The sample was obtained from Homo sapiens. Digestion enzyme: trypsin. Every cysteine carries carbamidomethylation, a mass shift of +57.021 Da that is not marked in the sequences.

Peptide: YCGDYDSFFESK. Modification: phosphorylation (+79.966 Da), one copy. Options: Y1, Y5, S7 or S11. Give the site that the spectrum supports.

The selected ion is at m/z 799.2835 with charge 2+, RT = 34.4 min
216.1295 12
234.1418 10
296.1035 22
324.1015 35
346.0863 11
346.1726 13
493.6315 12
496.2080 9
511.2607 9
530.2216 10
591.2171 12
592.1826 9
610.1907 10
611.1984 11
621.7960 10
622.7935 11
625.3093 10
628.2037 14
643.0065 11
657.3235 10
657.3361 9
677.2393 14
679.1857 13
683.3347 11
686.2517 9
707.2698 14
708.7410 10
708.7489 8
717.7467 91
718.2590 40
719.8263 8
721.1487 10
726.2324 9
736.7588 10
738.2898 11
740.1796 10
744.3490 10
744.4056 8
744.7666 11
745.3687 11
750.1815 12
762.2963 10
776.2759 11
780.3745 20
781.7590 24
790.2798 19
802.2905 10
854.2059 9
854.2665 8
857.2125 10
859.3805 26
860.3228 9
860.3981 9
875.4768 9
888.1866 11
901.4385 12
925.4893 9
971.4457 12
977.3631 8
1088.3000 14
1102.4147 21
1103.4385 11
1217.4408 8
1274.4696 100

Y5, not S7, is consistent with y6 at 744.3490, b6 at 854.2059 and y7 at 859.3805. Y5 accounts for b2 at 324.1015, y11++ at 717.7467 and y10 at 1274.4696, which Y1 cannot do. Putting the modification on Y5 matches y5 at 657.3235, y7 at 859.3805 and b8 at 1088.3000; putting it on S11 does not. The modification is on Y5: YCGDY(ph)DSFFESK.

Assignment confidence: 99%
Peaks accounted for: 234.1418: y2 | 296.1035: a2 | 324.1015: b2 | 657.3235: y5 | 708.7410: y11-H2O++ | 717.7467: y11++ | 744.3490: y6 | 790.2798: prec-H2O++ | 854.2059: b6 | 859.3805: y7 | 1088.3000: b8 | 1102.4147: y8 | 1217.4408: y9 | 1274.4696: y10